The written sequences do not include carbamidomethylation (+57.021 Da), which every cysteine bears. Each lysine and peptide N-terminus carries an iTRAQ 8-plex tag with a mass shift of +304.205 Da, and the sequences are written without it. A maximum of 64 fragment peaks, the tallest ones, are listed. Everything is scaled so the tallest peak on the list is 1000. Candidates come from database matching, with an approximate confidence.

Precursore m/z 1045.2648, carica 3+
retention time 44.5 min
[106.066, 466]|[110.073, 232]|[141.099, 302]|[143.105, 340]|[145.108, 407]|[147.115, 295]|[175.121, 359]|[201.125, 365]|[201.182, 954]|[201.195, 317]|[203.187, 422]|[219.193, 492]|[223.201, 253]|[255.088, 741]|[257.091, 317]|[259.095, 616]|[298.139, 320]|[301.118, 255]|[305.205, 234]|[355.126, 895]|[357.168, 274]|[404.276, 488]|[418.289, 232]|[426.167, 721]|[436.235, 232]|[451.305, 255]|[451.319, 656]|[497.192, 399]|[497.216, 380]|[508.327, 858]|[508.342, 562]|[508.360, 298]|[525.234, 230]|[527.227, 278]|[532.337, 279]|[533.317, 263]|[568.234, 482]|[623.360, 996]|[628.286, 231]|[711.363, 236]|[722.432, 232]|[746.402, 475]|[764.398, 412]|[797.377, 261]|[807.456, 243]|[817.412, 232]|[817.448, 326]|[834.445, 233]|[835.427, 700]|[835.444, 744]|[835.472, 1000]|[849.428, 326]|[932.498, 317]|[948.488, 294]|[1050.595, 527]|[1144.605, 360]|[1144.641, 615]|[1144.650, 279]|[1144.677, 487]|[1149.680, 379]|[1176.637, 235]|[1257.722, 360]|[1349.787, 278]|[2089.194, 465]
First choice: VEGSSAPLVLDGQDLSLVSIQVNGK - 90%
Modified residues: only the fixed ones; Precursor mass error: +7.5 ppm; Matched intensity: 22%; Observed mass: 3132.773 Da
Peak identities: 835.444 b6, 451.319 y1, 508.342 y2, 404.276 b1, 746.402 b5-H2O, 2089.194 y17, 764.398 b5, 1257.722 b10, 817.448 b6-H2O, 932.498 b7, 1144.650 b9, 533.317 b2, 807.456 a6, 722.432 y11-H2O²⁺

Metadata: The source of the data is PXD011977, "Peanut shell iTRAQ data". The sample was sourced from Arachis hypogaea. Recorded for this sample: run type: fraction series; material: shell; extract: high-pH reversed-phase peptide fraction; itraq channels: mixed treatment conditions. Digestion protease: trypsin. Recorded on TripleTOF 5600.